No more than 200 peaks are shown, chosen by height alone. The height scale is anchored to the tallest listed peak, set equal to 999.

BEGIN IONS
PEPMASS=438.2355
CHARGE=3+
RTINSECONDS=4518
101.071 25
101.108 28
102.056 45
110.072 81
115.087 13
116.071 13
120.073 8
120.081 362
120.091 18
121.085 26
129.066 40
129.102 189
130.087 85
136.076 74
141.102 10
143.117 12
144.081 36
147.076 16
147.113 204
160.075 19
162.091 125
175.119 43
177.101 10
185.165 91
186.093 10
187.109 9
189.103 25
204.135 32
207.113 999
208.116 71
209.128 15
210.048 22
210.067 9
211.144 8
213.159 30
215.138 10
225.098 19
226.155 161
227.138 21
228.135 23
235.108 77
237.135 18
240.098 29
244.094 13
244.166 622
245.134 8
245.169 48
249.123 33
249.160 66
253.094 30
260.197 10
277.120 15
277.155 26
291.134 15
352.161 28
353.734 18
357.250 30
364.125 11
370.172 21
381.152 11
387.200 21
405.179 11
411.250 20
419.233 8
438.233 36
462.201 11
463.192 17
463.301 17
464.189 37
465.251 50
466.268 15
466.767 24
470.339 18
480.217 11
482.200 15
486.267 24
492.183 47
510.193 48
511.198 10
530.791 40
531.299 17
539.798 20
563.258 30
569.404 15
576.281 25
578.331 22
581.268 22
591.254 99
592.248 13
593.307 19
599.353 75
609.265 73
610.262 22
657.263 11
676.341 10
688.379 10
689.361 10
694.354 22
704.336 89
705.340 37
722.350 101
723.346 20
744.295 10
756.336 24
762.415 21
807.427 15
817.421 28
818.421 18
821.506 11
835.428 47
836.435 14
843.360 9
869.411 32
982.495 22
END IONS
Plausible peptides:
  SFEQDHVLIPK [99%]
PTMs: none | Chemical formula: C60H93N15O18 | Theoretical neutral mass: 1311.6823 Da | Error: +1.8 ppm | Backbone bonds with an ion: 8 of 10 | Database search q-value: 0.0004 | Source protein: Dynein heavy chain, cytoplasmic (dhc-1, Q19020) | Species: Caenorhabditis elegans | Order not fixed by the main ion series: S1-F2, E3-Q4
Labelled peaks: {"147.113": "y1", "244.166": "y2", "357.250": "y3", "470.339": "y4", "569.404": "y5", "353.734": "y6^2+", "411.250": "y7^2+", "539.798": "y9^2+", "235.108": "b2", "744.295": "b6", "843.360": "b7", "129.102": "y1-H2O", "130.087": "y1-NH3", "226.155": "y2-H2O", "227.138": "y2-NH3", "466.268": "y8-H2O^2+", "466.767": "y8-NH3^2+", "530.791": "y9-H2O^2+", "207.113": "a2", "438.233": "precursor^3+", "185.165": "int VL-CO", "211.144": "int IP", "213.159": "int VL", "225.098": "int DH-CO", "237.135": "int HV", "244.094": "int QD", "249.123": "int FE-CO", "253.094": "int DH", "277.120": "int FE", "352.161": "int DHV", "381.152": "int QDH", "405.179": "int FEQ", "463.301": "int HVLI", "480.217": "int QDHV", "510.193": "int EQDH", "101.071": "immonium Q", "101.108": "immonium K", "102.056": "immonium E", "110.072": "immonium H", "120.081": "immonium F", "121.085": "immonium F M+1", "208.116": "a2 M+1", "245.169": "y2 M+1", "511.198": "int EQDH M+1"}

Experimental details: Species in the dataset: Caenorhabditis elegans and Homo sapiens. The proteins underwent trypsin digestion. Which instrument and fragmentation? Q Exactive HF and HCD.